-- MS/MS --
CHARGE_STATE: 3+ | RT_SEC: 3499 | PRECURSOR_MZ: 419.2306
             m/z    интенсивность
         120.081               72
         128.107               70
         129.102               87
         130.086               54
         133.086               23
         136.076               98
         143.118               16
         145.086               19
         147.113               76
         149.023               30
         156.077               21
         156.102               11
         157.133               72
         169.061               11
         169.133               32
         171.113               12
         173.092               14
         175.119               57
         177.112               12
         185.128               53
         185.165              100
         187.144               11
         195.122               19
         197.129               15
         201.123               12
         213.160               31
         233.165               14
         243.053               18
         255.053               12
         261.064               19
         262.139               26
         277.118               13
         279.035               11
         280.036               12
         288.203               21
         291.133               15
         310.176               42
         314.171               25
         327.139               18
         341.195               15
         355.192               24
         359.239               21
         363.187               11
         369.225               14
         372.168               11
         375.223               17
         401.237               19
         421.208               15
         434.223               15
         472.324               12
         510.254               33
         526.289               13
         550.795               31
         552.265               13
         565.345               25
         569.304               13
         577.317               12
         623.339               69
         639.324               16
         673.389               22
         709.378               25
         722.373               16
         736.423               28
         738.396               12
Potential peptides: {"(+42.01)-LYRPHLASEK": "65%"}
Annotated peaks:
136.076	Imm-Y
129.102	y1-H2O
147.113	y1
128.107	a1
130.086	y1-NH3
550.795	y9^2
709.378	b5
355.192	b5^2
434.223	y4
173.092	y3-H2O^2
363.187	y3
156.102	b1

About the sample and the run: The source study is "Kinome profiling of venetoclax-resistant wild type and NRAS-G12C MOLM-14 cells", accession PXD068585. The sample derives from Homo sapiens. Conditions of this sample: strain: MOLM-14; material: cells; genotype: NRAS G12C; extract: multiplexed kinase inhibitor bead enrichment. The peptides come from proteins digested with trypsin. Run on Q Exactive HF, fragmented with HCD.